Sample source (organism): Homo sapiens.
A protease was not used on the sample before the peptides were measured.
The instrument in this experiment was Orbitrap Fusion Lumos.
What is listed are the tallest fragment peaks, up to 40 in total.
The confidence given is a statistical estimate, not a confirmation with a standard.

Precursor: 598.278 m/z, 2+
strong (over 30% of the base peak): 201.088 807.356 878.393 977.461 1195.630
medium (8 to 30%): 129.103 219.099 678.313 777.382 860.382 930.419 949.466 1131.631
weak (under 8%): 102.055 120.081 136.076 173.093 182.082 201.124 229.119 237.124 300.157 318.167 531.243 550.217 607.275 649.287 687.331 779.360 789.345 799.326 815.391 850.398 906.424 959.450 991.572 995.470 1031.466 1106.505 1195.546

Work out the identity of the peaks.
y2 +EA at 219.10, y3 +V at 318.17, y9 at 995.47, b2 +AE at 201.09, b5 +KSD at 531.24, b6 +F at 678.31, b7 +E at 807.36, b8 +A at 878.39, b9 +V at 977.46, b10 +E at 1106.51, y3-H2O at 300.16, b7-H2O at 789.35, b8-H2O at 860.38, b9-H2O at 959.45, a2 at 173.09, a7 at 779.36, a8 at 850.40, a9 at 949.47, precursor at 1195.55, internal VE-CO at 201.12, internal VE at 229.12, imm E at 102.06, imm F at 120.08

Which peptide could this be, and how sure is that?
AEKSDFEAVEA
Assignment confidence: 0.99
Next best: none in contention

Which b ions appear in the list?
b2, b5, b6, b7, b8, b9 and b10.

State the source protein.
Krueppel-like factor 10 (KLF10, Q13118), residues 34 to 44.

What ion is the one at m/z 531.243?
At m/z 531.243 the ion is b5, which denotes the first 5 residues (AEKSD), charge 1+.

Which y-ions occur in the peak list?
y2, y3 and y9.